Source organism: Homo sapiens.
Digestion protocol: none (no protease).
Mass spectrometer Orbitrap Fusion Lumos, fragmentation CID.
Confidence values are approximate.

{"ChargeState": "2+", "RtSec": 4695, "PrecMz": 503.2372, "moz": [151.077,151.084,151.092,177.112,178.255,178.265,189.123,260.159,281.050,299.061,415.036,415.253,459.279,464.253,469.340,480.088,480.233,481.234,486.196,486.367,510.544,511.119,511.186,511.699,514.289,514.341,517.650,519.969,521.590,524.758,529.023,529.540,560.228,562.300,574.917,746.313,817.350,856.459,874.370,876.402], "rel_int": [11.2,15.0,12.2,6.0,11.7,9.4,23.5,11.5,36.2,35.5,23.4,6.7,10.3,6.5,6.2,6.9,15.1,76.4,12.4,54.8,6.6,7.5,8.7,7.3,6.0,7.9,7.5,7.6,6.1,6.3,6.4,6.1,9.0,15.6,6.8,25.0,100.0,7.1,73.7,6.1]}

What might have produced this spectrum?
FPAEDWAGL
Match confidence: firm

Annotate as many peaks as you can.
y2: 189.123
y3: 260.159
b5: 560.228
b6: 746.313
b7: 817.350
b8: 874.370

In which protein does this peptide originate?
26S proteasome complex subunit SEM1 (SEM1, P60896), residues 22 to 30.